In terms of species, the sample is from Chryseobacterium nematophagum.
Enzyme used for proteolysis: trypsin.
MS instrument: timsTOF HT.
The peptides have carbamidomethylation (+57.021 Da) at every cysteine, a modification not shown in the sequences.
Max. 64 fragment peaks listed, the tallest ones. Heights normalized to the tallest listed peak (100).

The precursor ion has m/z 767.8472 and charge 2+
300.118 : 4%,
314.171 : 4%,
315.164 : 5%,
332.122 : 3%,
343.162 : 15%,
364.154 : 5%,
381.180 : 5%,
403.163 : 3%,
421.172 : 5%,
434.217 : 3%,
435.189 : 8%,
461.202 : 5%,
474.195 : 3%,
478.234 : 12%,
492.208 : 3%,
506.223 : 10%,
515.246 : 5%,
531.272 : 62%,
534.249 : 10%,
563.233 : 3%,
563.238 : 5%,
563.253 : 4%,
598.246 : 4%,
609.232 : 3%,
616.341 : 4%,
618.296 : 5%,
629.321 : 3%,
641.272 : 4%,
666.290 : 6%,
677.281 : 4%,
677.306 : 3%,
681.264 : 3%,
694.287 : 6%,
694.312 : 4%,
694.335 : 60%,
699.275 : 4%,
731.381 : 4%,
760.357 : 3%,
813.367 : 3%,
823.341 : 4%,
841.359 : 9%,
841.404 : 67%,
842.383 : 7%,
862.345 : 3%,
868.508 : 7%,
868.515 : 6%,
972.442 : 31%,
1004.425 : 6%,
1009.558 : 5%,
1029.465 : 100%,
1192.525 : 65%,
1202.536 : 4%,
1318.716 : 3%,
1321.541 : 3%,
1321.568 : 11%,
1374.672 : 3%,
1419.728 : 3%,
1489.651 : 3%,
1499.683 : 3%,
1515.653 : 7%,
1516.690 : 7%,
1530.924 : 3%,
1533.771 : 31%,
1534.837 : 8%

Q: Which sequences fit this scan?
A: AAAEYGMFYPMGAR
Posterior probability: 99%

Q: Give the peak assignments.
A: 1029.465 = y9, 841.404 = y7, 1192.525 = y10, 531.272 = y5, 694.335 = y6, 972.442 = y8, 343.162 = b4, 478.234 = a5, 1321.568 = y11, 506.223 = b5, 841.359 = b8, 435.189 = AAEY internal, 1004.425 = b9, 666.290 = a7, 694.287 = b7, 421.172 = AEYG internal, 364.154 = AEY internal, 515.246 = y9++, 315.164 = a4, 823.341 = b8-H2O, 563.253 = b6, 434.217 = y4, 677.306 = y6-NH3, 813.367 = a8

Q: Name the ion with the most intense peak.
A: What appears at m/z 1029.465 is y9, namely the last 9 residues (GMFYPMGAR), charge 1+.

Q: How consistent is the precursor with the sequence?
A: Taking 767.8445 as the calculated m/z, the error equals +3.5 ppm.